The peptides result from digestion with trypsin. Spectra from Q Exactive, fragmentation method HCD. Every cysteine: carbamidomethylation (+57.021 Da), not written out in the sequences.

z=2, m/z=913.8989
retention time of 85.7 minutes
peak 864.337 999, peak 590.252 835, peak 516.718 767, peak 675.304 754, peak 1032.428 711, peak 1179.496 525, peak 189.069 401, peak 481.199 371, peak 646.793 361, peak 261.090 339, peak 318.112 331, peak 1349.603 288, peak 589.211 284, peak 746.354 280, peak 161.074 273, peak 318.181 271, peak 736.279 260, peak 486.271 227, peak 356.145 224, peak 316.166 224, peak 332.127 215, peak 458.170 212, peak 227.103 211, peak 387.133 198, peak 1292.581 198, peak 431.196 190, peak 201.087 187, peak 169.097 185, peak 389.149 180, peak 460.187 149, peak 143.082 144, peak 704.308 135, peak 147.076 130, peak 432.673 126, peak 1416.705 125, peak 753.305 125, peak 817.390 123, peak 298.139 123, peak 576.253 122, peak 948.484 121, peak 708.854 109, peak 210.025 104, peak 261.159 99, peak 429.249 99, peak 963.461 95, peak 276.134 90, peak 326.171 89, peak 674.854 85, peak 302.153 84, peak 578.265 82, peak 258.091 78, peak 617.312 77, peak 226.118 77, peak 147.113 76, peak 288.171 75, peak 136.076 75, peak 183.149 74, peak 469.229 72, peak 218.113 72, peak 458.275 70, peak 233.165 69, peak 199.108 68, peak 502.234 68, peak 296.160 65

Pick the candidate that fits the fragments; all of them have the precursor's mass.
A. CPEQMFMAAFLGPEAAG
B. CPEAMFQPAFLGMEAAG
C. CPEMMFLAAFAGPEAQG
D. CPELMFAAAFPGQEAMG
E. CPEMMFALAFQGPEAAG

The answer is B, CPEAMFQPAFLGMEAAG.

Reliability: very likely, 95%
Marked peaks: 147.076 y2, 218.113 y3, 258.091 b2, 298.139 internal PEA, 302.153 internal LGM, 316.166 internal PAF, 318.112 internal GME, 318.181 internal FLG, 332.127 internal EAM, 387.133 b3, 389.149 internal GMEA, 429.249 internal PAFL, 431.196 internal LGME, 458.170 b4, 460.187 y5-H2O, 486.271 internal PAFLG, 576.253 internal PEAMF, 589.211 b5, 617.312 internal PAFLGM, 704.308 internal PEAMFQ, 736.279 b6, 864.337 b7, 963.461 y10, 1032.428 b9, 1179.496 b10, 1292.581 b11, 1349.603 b12